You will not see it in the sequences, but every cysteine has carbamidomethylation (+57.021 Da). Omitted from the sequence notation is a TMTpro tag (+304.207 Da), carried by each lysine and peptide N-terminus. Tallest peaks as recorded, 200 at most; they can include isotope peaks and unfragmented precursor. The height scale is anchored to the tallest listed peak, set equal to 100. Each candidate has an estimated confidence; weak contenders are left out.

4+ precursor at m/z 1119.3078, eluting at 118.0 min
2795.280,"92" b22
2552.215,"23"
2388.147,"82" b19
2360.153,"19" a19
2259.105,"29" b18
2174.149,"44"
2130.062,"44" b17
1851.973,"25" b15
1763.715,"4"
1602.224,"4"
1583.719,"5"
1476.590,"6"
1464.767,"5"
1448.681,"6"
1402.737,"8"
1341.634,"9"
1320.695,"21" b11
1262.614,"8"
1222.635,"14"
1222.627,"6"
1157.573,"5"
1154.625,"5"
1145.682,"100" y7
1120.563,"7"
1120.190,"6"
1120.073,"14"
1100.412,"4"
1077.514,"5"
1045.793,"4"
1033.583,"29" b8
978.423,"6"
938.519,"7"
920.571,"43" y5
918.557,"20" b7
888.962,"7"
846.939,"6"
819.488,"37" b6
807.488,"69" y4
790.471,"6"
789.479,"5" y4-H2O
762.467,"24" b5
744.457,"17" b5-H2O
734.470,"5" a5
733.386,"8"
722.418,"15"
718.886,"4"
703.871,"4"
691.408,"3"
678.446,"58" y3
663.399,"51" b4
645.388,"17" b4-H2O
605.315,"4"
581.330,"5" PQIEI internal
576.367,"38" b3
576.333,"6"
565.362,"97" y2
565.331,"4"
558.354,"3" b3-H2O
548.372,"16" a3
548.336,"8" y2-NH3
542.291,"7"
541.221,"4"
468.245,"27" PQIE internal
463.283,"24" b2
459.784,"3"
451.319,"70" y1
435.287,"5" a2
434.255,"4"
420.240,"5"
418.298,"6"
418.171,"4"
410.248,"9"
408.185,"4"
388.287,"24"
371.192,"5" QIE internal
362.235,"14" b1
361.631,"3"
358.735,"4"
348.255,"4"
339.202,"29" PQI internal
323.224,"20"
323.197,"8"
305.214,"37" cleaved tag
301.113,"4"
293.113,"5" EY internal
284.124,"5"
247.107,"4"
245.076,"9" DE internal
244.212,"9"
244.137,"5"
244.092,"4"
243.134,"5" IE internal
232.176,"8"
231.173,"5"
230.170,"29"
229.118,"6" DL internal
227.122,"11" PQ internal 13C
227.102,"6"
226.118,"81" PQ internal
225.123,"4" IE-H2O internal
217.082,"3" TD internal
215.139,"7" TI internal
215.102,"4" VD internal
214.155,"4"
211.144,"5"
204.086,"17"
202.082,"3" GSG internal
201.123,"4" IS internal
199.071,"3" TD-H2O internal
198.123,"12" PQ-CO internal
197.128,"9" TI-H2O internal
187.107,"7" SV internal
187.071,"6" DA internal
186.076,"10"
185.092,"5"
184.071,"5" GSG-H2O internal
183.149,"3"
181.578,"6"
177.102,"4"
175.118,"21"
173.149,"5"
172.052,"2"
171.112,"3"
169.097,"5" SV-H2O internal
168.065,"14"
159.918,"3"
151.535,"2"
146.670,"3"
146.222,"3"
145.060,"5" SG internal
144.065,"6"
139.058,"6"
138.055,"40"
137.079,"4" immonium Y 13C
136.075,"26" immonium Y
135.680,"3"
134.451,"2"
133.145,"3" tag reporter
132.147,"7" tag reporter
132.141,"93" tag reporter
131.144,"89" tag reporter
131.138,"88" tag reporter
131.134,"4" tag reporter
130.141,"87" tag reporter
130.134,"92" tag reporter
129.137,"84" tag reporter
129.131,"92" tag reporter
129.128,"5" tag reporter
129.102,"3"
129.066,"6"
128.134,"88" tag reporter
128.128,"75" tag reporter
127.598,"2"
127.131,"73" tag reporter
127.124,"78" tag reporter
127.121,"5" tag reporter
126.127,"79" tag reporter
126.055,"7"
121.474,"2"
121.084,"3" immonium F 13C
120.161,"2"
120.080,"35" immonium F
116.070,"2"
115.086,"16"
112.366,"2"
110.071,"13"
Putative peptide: GTISVGVDATDLFDRYDEEYEDVSGSGFPQIEINK, 99%
PTMs: only the fixed ones | Chemical formula: C185[13C]14H303N43[15N]4O69 | Error: +0.5 ppm | Intensity explained: 78% | Bond coverage: 20 of 34 | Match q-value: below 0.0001 | From protein: DnaJ homolog subfamily C member 11 (Dnajc11, Q5U458) | Taxon: Mus musculus | Neutral mass: 4473.202 Da | Stretches of unproven order: A9-D11, L12-R15, Y16-D17, Y20-D22, V23-F28, P29-Q30

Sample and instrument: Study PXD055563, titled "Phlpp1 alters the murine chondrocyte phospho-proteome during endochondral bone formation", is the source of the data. The sample was sourced from Mus musculus. Sample conditions: material: chondrocytes; extract: total protein (unenriched); fraction: 09. The digestion used trypsin. These spectra were measured on Orbitrap Fusion Lumos.